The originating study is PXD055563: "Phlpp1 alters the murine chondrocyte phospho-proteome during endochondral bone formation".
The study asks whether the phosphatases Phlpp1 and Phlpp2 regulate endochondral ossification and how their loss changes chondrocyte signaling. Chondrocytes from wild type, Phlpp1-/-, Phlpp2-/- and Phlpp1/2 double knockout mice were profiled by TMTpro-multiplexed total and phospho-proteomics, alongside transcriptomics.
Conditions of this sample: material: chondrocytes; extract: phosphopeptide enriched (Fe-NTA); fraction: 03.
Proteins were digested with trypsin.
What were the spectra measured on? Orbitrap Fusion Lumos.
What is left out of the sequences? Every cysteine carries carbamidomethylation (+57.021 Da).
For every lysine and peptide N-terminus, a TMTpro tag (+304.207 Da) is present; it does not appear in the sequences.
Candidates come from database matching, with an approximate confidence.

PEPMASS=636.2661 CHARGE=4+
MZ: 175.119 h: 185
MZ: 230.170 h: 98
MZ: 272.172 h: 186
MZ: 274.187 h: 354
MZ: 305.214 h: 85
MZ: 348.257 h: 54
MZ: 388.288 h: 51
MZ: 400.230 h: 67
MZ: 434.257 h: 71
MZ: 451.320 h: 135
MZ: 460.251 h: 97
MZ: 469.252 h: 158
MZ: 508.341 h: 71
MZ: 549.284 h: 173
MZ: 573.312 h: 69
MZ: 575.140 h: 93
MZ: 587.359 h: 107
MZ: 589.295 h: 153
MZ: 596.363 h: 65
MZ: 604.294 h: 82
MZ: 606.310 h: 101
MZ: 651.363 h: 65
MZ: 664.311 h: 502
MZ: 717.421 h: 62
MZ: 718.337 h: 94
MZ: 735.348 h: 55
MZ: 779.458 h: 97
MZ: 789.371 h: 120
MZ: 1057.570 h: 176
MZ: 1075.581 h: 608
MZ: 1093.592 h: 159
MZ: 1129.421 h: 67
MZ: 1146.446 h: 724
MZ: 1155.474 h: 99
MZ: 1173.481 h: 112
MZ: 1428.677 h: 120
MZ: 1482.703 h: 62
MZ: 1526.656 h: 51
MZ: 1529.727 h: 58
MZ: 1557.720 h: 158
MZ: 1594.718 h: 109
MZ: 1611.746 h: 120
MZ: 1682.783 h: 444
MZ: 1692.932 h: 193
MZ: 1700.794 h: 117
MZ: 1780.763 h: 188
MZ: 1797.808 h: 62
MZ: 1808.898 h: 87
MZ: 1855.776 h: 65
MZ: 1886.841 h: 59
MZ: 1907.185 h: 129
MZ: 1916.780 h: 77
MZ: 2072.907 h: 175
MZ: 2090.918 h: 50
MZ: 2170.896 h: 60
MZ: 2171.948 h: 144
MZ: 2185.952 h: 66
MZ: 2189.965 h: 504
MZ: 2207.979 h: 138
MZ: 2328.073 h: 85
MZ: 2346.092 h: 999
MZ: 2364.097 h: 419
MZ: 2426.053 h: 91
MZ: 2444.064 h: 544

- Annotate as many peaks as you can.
  b3 664.311, y2 274.187, y16-98 1780.763, y1 175.119, b2 549.284, y5 589.295, y7 789.371, y4 460.251, y6 718.337, whole tag 305.214, b1 434.257, b14-98 1855.776, b17-98 2170.896, b4 735.348, b11-98 1526.656

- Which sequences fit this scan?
  EDDAES(+79.97)GGRRS(+79.97)EAEEGEVR
Confidence: high, 99%
Competing matches: none in contention

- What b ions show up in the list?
  b1, b2, b3 and b4.

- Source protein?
  Band 4.1-like protein 1 (Epb41l1, Q9Z2H5), residues 456 to 474.

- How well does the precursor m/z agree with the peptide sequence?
  A theoretical m/z of 636.2658 puts the error at +0.4 ppm.